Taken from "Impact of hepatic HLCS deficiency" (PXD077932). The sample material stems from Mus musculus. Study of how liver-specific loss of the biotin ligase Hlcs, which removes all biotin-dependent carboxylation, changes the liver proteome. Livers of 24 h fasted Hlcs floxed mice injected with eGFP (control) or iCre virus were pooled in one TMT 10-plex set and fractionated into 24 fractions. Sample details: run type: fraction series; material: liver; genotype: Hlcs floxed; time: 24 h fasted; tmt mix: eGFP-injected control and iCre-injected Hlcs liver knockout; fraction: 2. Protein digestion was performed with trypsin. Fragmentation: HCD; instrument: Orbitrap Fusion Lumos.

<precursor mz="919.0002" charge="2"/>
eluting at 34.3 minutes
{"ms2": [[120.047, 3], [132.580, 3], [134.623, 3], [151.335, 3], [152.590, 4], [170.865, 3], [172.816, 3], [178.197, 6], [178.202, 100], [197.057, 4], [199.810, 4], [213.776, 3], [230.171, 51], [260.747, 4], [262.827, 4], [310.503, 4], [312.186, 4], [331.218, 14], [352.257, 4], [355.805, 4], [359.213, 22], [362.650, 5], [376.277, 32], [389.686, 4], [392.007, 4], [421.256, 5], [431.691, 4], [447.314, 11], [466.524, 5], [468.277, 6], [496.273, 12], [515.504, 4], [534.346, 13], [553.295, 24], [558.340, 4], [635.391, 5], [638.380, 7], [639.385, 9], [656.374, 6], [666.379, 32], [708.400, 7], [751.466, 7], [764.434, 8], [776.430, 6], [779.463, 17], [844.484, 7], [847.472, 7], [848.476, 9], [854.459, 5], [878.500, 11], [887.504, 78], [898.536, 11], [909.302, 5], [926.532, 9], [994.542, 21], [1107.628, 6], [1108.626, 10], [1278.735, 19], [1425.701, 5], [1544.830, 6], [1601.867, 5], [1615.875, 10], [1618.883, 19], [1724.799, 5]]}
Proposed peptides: {"(+229.16)-EHGLIFM(+15.99)ETSAK(+229.16)": "firm, 99%"}
Precursor error: +0.1 ppm | Explained intensity: 44% | Backbone bonds with an ion: 11 of 11
Fragment matches:
376.277	y1+
447.314	y2+
534.346	y3+
635.391	y4+
764.434	y5+
359.213	b1+
496.273	b2+
553.295	b3+
666.379	b4+
779.463	b5+
926.532	b6+
847.472	y6-CH4SO+
994.542	y7-CH4SO+
1107.628	y8-CH4SO+
331.218	a1+
468.277	a2+
638.380	a4+
751.466	a5+
898.536	a6+
421.256	internal HGLI
230.171	whole tag